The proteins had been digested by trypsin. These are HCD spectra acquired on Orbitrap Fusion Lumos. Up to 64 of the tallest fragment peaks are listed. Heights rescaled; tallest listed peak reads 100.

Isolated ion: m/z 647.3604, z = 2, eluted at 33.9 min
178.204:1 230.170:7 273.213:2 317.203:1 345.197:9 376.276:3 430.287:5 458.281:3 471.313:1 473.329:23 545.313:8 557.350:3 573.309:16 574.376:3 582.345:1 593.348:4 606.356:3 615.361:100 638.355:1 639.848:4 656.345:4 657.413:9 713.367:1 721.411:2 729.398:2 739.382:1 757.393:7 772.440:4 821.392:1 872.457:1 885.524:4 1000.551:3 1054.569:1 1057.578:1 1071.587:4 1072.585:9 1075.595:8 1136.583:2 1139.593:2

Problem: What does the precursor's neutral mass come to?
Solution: 1292.706 Da, i.e. (m/z − 1.00728) × 2.

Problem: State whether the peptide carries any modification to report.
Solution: Yes, this peptide has a TMT 6/10/11-plex tag on the N-terminus, oxidation on M4 and a TMT 6/10/11-plex tag on K7.

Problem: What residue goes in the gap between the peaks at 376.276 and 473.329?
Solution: That is a gap of 97.053, so it matches proline (P) (residue mass 97.053).

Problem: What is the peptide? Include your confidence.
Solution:
1) (+229.16)-DIDM(+15.99)TPK(+229.16) (99%)

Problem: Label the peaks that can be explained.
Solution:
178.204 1 ?
230.170 7 whole tag
273.213 2 ?
317.203 1 a1
345.197 9 b1
376.276 3 y1
430.287 5 a2
458.281 3 b2
471.313 1 ?
473.329 23 y2
545.313 8 a3
557.350 3 y3-NH3
573.309 16 b3
574.376 3 y3
582.345 1 ?
593.348 4 ?
606.356 3 ?
615.361 100 precursor-CH4SO 2+
638.355 1 precursor-H2O 2+
639.848 4 ?
656.345 4 b4-CH4SO
657.413 9 y4-CH4SO
713.367 1 ?
721.411 2 y4
729.398 2 ?
739.382 1 ?
757.393 7 b5-CH4SO
772.440 4 y5-CH4SO
821.392 1 b5
872.457 1 ?
885.524 4 y6-CH4SO
1000.551 3 ?
1054.569 1 ?
1057.578 1 ?
1071.587 4 ?
1072.585 9 ?
1075.595 8 ?
1136.583 2 ?
1139.593 2 ?

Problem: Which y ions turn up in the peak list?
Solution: y1, y2, y3 and y4.

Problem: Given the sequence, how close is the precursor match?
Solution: The mass error is +0.8 ppm, as the calculated m/z is 647.3599.

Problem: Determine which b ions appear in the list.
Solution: b1, b2, b3 and b5.

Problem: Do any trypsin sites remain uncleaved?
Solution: Zero.